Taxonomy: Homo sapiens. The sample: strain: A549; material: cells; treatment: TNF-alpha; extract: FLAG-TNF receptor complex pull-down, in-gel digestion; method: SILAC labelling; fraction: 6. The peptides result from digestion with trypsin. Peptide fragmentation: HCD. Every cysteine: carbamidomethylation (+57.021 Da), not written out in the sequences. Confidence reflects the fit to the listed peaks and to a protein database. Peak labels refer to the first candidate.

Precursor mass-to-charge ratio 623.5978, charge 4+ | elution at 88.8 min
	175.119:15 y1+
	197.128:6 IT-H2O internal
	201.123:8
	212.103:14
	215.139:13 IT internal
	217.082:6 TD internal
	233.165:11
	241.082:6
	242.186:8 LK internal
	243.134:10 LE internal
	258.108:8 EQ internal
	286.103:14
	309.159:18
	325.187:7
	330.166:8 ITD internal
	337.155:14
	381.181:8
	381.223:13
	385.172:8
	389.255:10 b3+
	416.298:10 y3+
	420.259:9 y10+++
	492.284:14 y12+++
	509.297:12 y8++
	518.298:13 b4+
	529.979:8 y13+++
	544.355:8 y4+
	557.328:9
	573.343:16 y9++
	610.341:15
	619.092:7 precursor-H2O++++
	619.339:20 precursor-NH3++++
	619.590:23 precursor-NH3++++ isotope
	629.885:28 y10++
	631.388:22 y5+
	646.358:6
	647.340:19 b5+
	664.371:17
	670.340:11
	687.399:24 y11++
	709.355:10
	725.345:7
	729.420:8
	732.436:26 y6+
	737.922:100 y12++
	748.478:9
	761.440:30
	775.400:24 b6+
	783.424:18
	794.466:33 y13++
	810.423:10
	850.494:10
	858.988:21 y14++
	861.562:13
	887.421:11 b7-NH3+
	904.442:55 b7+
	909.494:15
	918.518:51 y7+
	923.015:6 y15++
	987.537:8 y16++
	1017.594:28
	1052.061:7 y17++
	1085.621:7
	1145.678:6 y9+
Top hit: KFLEEQEITDLKVWTSQLKR (99%)
Modifications: none; Elemental formula: C113H183N29O34; Matched intensity: 66%; Organism: Homo sapiens; Measured neutral mass: 2490.362 Da; Order taken from the database: K1-L3, L18-K19